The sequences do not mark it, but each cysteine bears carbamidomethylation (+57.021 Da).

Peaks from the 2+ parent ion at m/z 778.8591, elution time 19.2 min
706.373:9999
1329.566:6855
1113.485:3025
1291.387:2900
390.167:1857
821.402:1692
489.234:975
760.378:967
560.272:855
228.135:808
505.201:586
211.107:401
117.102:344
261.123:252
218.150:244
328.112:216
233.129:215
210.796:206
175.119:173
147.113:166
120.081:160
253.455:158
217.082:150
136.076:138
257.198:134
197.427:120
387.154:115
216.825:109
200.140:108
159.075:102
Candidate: VQSEEYDPYEVAK (prob. 0.90)
Modified residues: none | Precursor error: -0.4 ppm | Bonds covered: 5 of 12 | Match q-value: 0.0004 | Species: Chlamydomonas reinhardtii | Order not shown by the fragments: V1-Q2, S3-Y6, P8-V11
Fragment ions: y(1) at 147.113; y(2) at 218.150; y(6) at 706.373; y(7) at 821.402; y(11) at 1329.566; b(2) at 228.135; b(2)-NH3 at 211.107; a(2) at 200.140; int(SE) at 217.082; int(PY-CO) at 233.129; int(PY) at 261.123; int(PYE) at 390.167; int(PYEV) at 489.234; int(PYEVA) at 560.272; immonium Y at 136.076

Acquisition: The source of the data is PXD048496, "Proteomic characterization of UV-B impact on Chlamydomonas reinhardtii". Sample species: Chlamydomonas reinhardtii. Conditions of this sample: material: cells, membrane-enriched pellet; treatment: control (UV-B blocked); time: 16 h; medium: High Salt Medium. Protein cleavage by trypsin. Spectrometer: Q Exactive HF.